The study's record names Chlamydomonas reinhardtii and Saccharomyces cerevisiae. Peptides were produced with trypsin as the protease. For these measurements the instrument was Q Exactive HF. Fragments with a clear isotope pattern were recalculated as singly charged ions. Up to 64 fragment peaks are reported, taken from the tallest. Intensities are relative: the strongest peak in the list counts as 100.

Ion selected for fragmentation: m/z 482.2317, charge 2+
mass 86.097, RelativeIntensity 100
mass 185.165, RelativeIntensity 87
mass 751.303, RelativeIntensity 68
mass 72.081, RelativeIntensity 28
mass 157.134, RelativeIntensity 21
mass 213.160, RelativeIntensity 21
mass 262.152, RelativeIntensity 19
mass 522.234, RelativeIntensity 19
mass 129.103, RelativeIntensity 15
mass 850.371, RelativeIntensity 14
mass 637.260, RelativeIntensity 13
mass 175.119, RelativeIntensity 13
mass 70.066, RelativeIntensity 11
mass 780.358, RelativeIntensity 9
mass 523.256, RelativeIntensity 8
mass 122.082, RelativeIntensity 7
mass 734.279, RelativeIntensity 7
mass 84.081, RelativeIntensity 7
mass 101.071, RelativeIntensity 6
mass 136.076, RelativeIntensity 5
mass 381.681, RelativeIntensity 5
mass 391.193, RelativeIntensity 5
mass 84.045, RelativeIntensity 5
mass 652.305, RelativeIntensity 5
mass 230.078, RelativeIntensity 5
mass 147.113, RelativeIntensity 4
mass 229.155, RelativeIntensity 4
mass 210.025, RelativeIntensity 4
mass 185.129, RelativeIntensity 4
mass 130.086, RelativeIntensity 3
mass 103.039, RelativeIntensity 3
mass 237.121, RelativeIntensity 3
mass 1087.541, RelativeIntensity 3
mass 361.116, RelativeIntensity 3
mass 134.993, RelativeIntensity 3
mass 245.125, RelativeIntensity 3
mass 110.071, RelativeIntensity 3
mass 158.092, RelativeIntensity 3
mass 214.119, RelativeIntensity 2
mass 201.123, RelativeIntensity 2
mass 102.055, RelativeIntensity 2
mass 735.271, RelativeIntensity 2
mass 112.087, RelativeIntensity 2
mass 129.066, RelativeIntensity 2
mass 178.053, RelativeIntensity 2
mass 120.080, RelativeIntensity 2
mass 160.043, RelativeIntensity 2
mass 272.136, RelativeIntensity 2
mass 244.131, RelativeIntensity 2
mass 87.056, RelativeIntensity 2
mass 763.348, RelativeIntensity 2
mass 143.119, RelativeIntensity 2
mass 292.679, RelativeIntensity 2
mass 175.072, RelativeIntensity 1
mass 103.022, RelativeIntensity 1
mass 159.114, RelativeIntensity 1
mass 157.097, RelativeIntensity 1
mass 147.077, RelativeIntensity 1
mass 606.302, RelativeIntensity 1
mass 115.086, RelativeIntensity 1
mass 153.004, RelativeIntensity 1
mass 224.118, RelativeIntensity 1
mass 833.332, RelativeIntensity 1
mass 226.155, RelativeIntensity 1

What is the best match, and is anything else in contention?
IVNDMESR
Certainty: 0.99

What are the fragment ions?
175.12 y1
262.15 y2
391.19 y3
522.23 y4
637.26 y5
751.30 y6
850.37 y7
213.16 b2
158.09 y1-NH3
245.13 y2-NH3
734.28 y6-NH3
185.17 a2
214.12 int VN
230.08 int ND
361.12 int NDM
72.08 imm(V)
84.05 imm(E-H2O)
86.10 imm(L/I)
87.06 imm(N)
102.06 imm(E)
112.09 imm(R-NH3)

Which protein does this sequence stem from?
CTP synthase 2 (URA8, P38627, Saccharomyces cerevisiae), residues 499 to 506.

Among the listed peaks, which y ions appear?
y1, y2, y3, y4, y5, y6 and y7.